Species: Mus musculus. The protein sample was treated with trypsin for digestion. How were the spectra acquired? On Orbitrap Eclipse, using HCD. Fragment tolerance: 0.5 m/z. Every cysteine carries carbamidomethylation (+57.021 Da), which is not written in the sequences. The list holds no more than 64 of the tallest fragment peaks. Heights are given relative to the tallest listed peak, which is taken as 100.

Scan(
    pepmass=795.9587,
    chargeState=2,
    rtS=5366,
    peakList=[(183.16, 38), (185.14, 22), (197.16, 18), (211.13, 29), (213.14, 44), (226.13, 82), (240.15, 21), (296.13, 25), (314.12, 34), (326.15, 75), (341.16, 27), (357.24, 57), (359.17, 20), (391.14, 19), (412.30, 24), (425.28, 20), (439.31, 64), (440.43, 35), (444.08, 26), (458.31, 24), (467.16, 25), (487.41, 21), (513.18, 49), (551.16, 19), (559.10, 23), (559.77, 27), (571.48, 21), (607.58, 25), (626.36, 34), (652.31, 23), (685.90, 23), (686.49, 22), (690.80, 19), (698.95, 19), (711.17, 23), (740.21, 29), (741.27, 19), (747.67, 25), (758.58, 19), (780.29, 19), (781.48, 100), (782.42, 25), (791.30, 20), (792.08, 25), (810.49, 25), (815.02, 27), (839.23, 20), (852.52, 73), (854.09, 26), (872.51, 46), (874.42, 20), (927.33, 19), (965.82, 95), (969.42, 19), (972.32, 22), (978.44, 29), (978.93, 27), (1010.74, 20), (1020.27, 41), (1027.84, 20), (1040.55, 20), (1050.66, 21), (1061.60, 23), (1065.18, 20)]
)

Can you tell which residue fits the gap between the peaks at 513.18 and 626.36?
The observed gap, 113.18, agrees with the residue mass of leucine or isoleucine (L/I), 113.08.

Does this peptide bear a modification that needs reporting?
No reportable modification.

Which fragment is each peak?
357.24 y3 +PLK, 458.31 y4 +T, 571.48 y5 +I, 781.48 y7 +PL, 852.52 y8 +A, 965.82 y9 +I, 747.67 y14++, 226.13 b2 +PQ, 341.16 b3 +D, 513.18 b5 +GD, 626.36 b6 +I, 810.49 b8 +IA, 782.42 y7 isotope

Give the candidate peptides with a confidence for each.
PQDGDIIAPLITPLK 99%

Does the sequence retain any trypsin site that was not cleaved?
There are none.